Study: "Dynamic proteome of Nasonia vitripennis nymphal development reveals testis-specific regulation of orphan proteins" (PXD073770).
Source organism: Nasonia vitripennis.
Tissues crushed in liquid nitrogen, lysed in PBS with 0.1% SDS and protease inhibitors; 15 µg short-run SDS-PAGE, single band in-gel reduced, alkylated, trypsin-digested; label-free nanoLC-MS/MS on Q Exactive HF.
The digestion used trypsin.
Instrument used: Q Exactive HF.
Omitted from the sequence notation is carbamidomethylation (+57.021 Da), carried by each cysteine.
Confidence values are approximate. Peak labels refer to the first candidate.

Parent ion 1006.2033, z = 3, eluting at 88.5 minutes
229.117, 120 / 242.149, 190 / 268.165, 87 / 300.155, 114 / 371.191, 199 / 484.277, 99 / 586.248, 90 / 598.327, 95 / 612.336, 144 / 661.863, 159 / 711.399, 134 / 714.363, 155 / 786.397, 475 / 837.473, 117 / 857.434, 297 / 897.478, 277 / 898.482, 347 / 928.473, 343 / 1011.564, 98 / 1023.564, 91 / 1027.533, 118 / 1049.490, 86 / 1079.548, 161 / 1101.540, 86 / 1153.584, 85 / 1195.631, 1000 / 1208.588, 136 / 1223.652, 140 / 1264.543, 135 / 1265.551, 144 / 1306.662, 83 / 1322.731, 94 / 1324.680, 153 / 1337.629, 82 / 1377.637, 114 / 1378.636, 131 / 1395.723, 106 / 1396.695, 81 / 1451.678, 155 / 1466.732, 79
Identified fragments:
786.397: y7
857.434: y8
928.473: y9
1027.533: y10
1195.631: y12
598.327: y12^2
1324.680: y13
1395.723: y14
1466.732: y15
897.478: y18^2
242.149: b2
371.191: b3
484.277: b4
714.363: b6
1023.564: b9
1223.652: b11
1322.731: b12
1306.662: y13-H2O
229.117: internal-VE
268.165: internal-PAV
300.155: internal-VEA
First choice: LQEITEPIVEAVVEAAEPAVAAPEENAVK, probability 90%
PTMs: none; Calculated mass: 3015.5652 Da; Precursor mass error: +7.6 ppm; Intensity explained: 63%; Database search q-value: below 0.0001; Protein match: Lipocalin/cytosolic fatty-acid binding domain-containing protein (A0A7M6UFL2); Protein positions: 265-293; Precursor neutral mass: 3015.588 Da